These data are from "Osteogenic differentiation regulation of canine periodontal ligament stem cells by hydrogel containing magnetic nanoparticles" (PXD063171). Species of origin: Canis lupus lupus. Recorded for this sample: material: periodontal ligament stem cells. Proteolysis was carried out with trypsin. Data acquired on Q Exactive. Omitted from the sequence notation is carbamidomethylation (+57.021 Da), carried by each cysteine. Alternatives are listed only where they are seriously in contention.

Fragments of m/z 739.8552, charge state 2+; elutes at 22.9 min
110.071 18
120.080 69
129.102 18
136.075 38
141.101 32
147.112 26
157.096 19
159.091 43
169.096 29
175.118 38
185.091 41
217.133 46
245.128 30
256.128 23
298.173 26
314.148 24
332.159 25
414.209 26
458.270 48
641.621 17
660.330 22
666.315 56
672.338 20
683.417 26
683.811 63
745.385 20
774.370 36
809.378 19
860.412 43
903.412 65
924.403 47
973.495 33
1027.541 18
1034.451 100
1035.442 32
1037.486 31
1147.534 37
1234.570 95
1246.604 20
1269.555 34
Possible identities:
1) FPSLMENSDSPVR (90%)
Modifications: none; Molecular formula: C63H99N17O22S; Calculated monoisotopic mass: 1477.6871 Da; Error: +5.9 ppm; Bonds covered: 9 of 12; Observed mass: 1477.696 Da
Matched peaks: 1034.45 [y9], 1234.57 [y11], 120.08 [Imm-F], 903.41 [y8], 666.32 [y12^2], 458.27 [y4], 217.13 [a2], 185.09 [internal PS], 175.12 [y1], 1147.53 [y10], 774.37 [y7], 245.13 [b2], 298.17 [internal PSL], 332.16 [b3], 314.15 [b3-18], 660.33 [y6], 157.10 [internal PS-28]